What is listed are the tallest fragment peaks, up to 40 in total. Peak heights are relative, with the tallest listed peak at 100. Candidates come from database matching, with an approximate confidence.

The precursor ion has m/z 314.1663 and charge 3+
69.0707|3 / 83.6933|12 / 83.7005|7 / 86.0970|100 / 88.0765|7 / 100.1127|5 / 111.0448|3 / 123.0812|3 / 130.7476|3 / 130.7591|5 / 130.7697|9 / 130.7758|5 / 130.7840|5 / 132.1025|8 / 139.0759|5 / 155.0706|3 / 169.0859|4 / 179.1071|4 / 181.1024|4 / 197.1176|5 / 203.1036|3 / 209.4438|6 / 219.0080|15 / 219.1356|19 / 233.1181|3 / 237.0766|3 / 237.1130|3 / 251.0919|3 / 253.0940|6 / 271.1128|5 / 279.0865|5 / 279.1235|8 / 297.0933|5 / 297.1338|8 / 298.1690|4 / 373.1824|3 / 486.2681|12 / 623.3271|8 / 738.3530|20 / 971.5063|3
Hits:
* ERSLHDAL (tentative)
* ERSLHDAI (doubtful)
* ERSIHDAL (doubtful)
The sequence fits with Ile and with Leu.
Precursor neutral mass: 939.477 Da
Identified fragments, assuming the first: immonium L/I 86.0970 | y1 132.1025 | internal HD 253.0940 | b3 373.1824 | b4 486.2681 | b5 623.3271 | b6 738.3530

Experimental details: Sample organism: Homo sapiens. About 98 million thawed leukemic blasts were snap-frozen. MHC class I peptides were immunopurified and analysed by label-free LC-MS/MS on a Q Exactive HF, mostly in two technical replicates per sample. Sample details: material: leukemic blasts; clinical group: acute myeloid leukemia; extract: MHC class I peptides. A protease was not used on the sample before the peptides were measured. Instrument = Q Exactive HF.